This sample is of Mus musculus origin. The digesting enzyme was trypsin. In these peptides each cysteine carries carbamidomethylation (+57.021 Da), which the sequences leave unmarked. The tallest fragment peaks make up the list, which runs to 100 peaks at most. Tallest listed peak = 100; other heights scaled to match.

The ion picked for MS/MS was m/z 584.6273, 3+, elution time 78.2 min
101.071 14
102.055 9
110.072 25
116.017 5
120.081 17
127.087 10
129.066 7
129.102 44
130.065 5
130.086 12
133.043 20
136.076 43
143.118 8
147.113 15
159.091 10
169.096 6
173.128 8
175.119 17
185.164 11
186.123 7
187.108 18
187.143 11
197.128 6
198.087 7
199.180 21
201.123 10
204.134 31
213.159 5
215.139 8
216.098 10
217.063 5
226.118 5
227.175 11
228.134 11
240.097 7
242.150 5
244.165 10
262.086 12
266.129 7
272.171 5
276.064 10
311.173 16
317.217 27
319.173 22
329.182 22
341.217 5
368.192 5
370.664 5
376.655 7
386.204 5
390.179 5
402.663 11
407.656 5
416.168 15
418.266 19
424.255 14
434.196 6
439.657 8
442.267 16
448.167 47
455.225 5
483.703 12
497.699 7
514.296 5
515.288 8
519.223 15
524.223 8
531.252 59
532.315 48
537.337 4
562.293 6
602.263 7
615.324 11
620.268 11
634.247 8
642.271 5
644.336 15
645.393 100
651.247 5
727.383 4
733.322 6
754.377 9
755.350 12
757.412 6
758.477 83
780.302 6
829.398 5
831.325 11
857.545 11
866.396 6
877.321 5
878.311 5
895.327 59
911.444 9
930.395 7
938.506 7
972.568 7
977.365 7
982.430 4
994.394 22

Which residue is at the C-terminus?
K, that is, lysine.

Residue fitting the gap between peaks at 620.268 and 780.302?
Observed 160.034, residue mass 160.031, matched to cysteine (C) with carbamidomethylation.

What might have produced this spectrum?
M[Oxidation]NKETCDVIINTLGK
Certainty: 99%

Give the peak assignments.
102.055 = E immonium; 129.102 = y1-H2O; 130.086 = y1-NH3; 133.043 = C(cam) immonium; 147.113 = y1; 185.164 = int(VI-CO); 186.123 = y2-H2O; 187.108 = y2-NH3; 187.143 = int(TL-CO); 197.128 = int(TL-H2O); 198.087 = b2-CH4SO; 199.180 = int(II-CO); 201.123 = y4-NH3²⁺; 204.134 = y2; 213.159 = int(VI); 215.139 = int(TL); 216.098 = int(NT); 227.175 = int(II); 228.134 = int(IN); 262.086 = b2; 276.064 = int(CD); 311.173 = int(INT-H2O); 317.217 = y3; 329.182 = int(INT); 341.217 = int(IIN); 386.204 = int(NTLG); 390.179 = b3; 418.266 = y4; 439.657 = b7-NH3²⁺; 442.267 = int(IINT); 448.167 = b7²⁺; 455.225 = b4-CH4SO; 497.699 = b8²⁺; 514.296 = y5-H2O; 519.223 = b4; 602.263 = b5-H2O; 620.268 = b5; 645.393 = y6; 758.477 = y7; 780.302 = b6; 831.325 = b7-CH4SO; 857.545 = y8; 877.321 = b7-H2O; 895.327 = b7; 930.395 = b8-CH4SO; 972.568 = y9; 977.365 = b8-NH3; 994.394 = b8

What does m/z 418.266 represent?
That peak, m/z 418.266, is y4: the last 4 residues (TLGK), charge 1+.

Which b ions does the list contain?
b2, b3, b4, b5, b6, b7 and b8.